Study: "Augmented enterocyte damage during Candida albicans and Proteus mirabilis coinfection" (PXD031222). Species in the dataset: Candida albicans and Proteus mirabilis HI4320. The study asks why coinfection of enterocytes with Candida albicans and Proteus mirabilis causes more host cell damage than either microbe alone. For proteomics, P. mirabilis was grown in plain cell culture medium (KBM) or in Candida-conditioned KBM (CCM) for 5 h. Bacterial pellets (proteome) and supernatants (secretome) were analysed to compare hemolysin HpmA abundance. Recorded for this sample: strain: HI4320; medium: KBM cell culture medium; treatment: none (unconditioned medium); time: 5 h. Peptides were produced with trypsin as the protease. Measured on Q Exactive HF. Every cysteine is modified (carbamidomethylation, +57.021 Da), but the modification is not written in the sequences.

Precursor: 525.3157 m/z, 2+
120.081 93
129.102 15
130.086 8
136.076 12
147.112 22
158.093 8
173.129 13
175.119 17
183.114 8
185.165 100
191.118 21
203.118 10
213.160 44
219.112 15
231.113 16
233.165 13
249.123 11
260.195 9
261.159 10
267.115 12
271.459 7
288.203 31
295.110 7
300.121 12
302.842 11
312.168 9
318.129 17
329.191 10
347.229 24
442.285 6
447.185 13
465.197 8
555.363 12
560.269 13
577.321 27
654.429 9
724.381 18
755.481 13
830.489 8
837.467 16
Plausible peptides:
1) LVIFTESIK | firm
PTMs: none | Backbone bonds with an ion: 6 of 8 | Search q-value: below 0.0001 | From protein: Plasmid ATP-dependent helicase (PMI2480, B4EWU7) | Observed mass: 1048.617 Da
What each peak is:
147.112 y1
260.195 y2
347.229 y3
577.321 y5
724.381 y6
837.467 y7
213.160 b2
129.102 y1-H2O
130.086 y1-NH3
185.165 a2
231.113 internal FT-H2O
233.165 internal IF-CO
249.123 internal FT
261.159 internal IF
300.121 internal TES-H2O
318.129 internal TES
465.197 internal FTES
120.081 imm. F
Probably mixed in: M[Oxidation]FTVIIPGR (2+), giving y1 175.119, b2 295.110, y3 329.191, y5 555.363, y6 654.429, y7 755.481